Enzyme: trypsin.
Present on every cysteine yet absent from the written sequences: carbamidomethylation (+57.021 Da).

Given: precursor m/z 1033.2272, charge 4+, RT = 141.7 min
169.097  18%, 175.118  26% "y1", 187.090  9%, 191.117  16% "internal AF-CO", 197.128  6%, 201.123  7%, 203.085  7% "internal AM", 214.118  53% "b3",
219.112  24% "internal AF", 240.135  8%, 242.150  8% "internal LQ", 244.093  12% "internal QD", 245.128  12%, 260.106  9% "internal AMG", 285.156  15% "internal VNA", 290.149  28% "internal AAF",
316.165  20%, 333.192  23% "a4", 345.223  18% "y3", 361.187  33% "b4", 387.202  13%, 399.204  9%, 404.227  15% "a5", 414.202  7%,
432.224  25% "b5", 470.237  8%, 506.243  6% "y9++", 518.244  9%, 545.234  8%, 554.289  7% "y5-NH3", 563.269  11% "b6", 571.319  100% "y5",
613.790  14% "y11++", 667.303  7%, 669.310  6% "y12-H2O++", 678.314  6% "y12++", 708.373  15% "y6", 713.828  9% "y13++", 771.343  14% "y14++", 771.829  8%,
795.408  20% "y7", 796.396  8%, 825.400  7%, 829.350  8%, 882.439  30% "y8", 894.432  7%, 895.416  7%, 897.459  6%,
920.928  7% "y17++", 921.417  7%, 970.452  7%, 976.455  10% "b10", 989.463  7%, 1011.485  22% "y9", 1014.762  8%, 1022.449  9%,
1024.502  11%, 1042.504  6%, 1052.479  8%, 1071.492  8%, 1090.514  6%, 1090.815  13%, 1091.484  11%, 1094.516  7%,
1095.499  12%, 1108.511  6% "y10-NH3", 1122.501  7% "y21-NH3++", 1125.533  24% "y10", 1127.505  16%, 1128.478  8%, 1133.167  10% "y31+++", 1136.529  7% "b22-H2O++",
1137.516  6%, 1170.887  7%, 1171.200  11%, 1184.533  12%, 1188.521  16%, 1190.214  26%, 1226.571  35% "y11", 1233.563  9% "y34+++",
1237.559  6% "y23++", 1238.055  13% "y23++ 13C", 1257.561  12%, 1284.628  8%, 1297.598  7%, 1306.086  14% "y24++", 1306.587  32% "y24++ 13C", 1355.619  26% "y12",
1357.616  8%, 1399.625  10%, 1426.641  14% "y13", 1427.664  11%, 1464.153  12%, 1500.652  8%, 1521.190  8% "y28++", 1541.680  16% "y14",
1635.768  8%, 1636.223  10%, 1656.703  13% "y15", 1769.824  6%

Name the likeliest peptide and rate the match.
AAAFAMGLQDIDESVHVNAFSDALDDAETNESSHPEGIR 99%

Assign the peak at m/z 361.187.
The m/z 361.187 peak is b4, meaning the first 4 residues (AAAF), charge 1+.